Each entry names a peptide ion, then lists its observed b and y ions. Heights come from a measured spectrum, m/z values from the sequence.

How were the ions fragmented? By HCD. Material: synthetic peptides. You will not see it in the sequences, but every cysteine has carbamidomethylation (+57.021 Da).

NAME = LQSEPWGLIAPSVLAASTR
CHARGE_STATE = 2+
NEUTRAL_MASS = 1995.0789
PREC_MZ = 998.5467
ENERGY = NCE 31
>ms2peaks
	175.119: 9.6 y1
	242.150: 20.4 b2
	329.182: 6.5 b3
	458.225: 7.2 b4
	505.273: 6.3 y5
	618.357: 9.7 y6
	769.938: 24.8 y15^2
	804.457: 5.0 y8
	901.510: 100.0 y9
	911.462: 8.3 b8
	972.547: 88.8 y10
	1085.631: 68.3 y11
	1198.715: 18.3 y12
	1255.737: 60.4 y13
	1441.816: 13.2 y14
	1538.869: 87.9 y15
	1667.911: 6.0 y16
	1754.944: 11.5 y17

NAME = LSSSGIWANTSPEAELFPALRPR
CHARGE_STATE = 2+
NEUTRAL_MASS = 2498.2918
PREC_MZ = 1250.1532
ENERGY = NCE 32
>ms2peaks
	175.119: 44.9 y1
	201.123: 8.7 b2
	272.172: 100.0 y2
	428.273: 14.9 y3
	432.209: 47.9 b5
	545.293: 19.9 b6
	612.394: 9.9 y5
	698.391: 23.1 y12^2
	709.447: 81.0 y6
	731.372: 32.4 b7
	741.907: 27.8 y13^2
	792.431: 28.3 y14^2
	802.409: 33.4 b8
	849.452: 21.9 y15^2
	856.515: 37.1 y7
	884.971: 30.1 y16^2
	916.452: 15.7 b9
	969.599: 66.8 y8
	978.010: 67.8 y17^2
	1017.500: 24.5 b10
	1034.552: 21.8 y18^2
	1063.063: 17.9 y19^2
	1098.642: 12.0 y9
	1104.532: 11.1 b11
	1106.579: 21.8 y20^2
	1150.095: 35.3 y21^2
	1169.679: 90.3 y10
	1193.611: 21.0 y22^2
	1330.627: 15.8 b13
	1395.774: 67.8 y12
	1482.806: 29.1 y13
	1583.854: 17.1 y14
	1697.897: 18.7 y15
	1768.934: 19.5 y16
	1790.859: 12.5 b17

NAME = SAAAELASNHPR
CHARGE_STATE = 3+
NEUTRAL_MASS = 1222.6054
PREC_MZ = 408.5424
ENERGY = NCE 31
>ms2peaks
	159.076: 46.4 b2
	175.119: 45.1 y1
	272.172: 25.6 y2
	341.175: 13.9 y6^2
	397.717: 12.8 y7^2
	409.231: 100.0 y3
	462.238: 11.2 y8^2
	497.757: 20.2 y9^2
	523.274: 11.0 y4
	525.254: 12.3 b11^2
	533.275: 16.2 y10^2
	610.306: 36.9 y5
	681.343: 44.2 y6
	794.427: 26.0 y7

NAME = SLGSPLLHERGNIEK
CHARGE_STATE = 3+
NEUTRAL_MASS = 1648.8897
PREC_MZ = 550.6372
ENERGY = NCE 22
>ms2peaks
	147.113: 0.5 y1
	201.123: 16.4 b2
	258.145: 2.9 b3
	345.177: 4.8 b4
	653.367: 25.7 y11^2
	696.883: 5.4 y12^2
	716.405: 3.8 y6
	725.394: 100.0 y13^2
	752.399: 0.8 b14^2

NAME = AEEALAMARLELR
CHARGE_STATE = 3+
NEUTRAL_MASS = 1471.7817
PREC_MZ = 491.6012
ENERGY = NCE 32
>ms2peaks
	175.119: 14.2 y1
	201.087: 26.2 b2
	288.203: 22.7 y2
	330.130: 4.4 b3
	343.719: 1.5 y5^2
	379.238: 1.5 y6^2
	401.167: 1.5 b4
	444.758: 8.8 y7^2
	480.276: 28.8 y8^2
	530.330: 2.1 y4
	536.818: 26.2 y9^2
	572.337: 46.9 y10^2
	636.858: 100.0 y11^2
	701.380: 15.1 y12^2

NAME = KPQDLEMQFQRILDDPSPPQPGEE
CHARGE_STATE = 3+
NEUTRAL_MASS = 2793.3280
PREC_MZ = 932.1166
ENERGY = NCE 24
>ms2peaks
	148.060: 3.9 y1
	226.155: 2.0 b2
	277.103: 1.4 y2
	334.124: 1.7 y3
	431.177: 100.0 y4
	559.236: 2.0 y5
	656.289: 2.5 y6
	701.351: 3.2 b11^2
	753.341: 39.3 y7
	757.893: 3.3 b12^2
	814.435: 5.4 b13^2
	842.408: 2.1 b7
	871.948: 8.1 b14^2
	929.462: 16.1 b15^2
	937.426: 2.7 y9
	1021.504: 32.3 b17^2
	1052.453: 1.9 y10
	1070.031: 2.1 b18^2
	1118.557: 1.8 b19^2
	1182.586: 41.2 b20^2

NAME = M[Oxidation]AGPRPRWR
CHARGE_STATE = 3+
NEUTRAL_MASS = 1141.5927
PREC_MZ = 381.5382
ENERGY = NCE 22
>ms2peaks
	175.119: 17.0 y1
	219.080: 16.0 b2
	307.680: 15.8 y4^2
	361.198: 9.2 y2
	391.708: 15.2 b7^2
	434.257: 13.8 y6^2
	462.767: 100.0 y7^2
	484.748: 9.0 b8^2
	498.286: 54.0 y8^2

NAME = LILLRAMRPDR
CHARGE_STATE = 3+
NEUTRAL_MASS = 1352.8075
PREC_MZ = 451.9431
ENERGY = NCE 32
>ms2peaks
	175.119: 100.0 y1
	227.175: 38.4 b2
	290.146: 2.0 y2
	337.674: 2.0 y5^2
	340.259: 4.7 b3
	373.192: 13.5 y6^2
	387.199: 23.0 y3
	484.315: 16.4 b8^2
	507.785: 3.3 y8^2
	564.327: 17.0 y9^2
	590.355: 57.4 b10^2
	620.869: 3.8 y10^2

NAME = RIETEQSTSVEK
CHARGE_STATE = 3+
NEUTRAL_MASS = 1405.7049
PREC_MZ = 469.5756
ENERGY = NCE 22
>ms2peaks
	147.113: 6.6 y1
	250.645: 1.7 b4^2
	270.192: 5.2 b2
	276.155: 9.0 y2
	282.155: 5.1 y5^2
	315.166: 16.5 b5^2
	325.671: 6.6 y6^2
	375.224: 4.8 y3
	379.196: 9.7 b6^2
	389.701: 21.2 y7^2
	399.235: 32.0 b3
	422.712: 10.5 b7^2
	462.256: 25.4 y4
	500.283: 50.5 b4
	504.746: 1.1 y9^2
	563.304: 34.3 y5
	629.325: 78.9 b5
	650.336: 100.0 y6
	757.384: 18.2 b6
	778.394: 40.6 y7
	844.416: 3.0 b7

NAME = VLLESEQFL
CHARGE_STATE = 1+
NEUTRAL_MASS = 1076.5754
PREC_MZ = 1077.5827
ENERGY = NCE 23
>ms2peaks
	455.286: 16.8 b4
	623.304: 15.4 y5
	671.361: 31.1 b6
	799.420: 80.8 b7
	865.430: 17.2 y7
	946.488: 100.0 b8